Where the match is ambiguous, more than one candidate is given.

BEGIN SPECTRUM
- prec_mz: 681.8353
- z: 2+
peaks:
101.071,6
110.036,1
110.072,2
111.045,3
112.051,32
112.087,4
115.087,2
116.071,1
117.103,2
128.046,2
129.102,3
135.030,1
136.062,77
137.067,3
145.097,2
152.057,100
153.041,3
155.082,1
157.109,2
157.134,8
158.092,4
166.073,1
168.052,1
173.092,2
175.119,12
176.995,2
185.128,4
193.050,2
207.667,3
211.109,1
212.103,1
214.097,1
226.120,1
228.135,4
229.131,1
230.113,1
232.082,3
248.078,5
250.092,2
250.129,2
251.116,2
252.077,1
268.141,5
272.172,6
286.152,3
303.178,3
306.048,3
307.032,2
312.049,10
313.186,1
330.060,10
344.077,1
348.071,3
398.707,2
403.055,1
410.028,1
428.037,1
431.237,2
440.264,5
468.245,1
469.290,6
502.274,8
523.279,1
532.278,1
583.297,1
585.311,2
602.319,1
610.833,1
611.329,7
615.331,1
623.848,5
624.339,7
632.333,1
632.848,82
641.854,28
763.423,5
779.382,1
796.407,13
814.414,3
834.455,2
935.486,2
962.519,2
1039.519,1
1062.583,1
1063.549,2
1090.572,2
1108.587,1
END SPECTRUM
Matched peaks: 175.12 y1 | 303.18 y3 | 431.24 y4 | 502.27 y5 | 185.13 b2 | 313.19 b3 | 469.29 b4 | 157.11 y1-H2O | 158.09 y1-NH3 | 229.13 y2-NH3 | 286.15 y3-NH3 | 585.31 y6-H3PO4 | 796.41 y8-H3PO4 | 398.71 y8-H3PO4^2+ | 763.42 b7-H3PO4 | 834.46 b8-H3PO4 | 962.52 b9-H3PO4 | 1090.57 b11-H3PO4 | 157.13 a2 | 632.85 p-H3PO4^2+ | 101.07 imm. Q | 112.09 imm. R-NH3
Likeliest peptide: AIQRPNT(ph)AQGAR [99%]
Elemental formula: C52H92N21O20P
Monoisotopic mass: 1361.6565 Da
Precursor neutral mass: 1361.656 Da

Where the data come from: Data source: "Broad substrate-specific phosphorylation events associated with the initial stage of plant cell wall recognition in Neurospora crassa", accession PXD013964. The material is from Neurospora crassa. Conditions of this sample: strain: FGSC 2489; genotype: wild type; medium: Vogel's salts, pre-grown on 2% sucrose; treatment: D-glucose; dose: 2 mM; time: 2 minute; extract: IMAC phosphopeptide enrichment. Digestion of the proteins employed trypsin. Recorded on Q Exactive.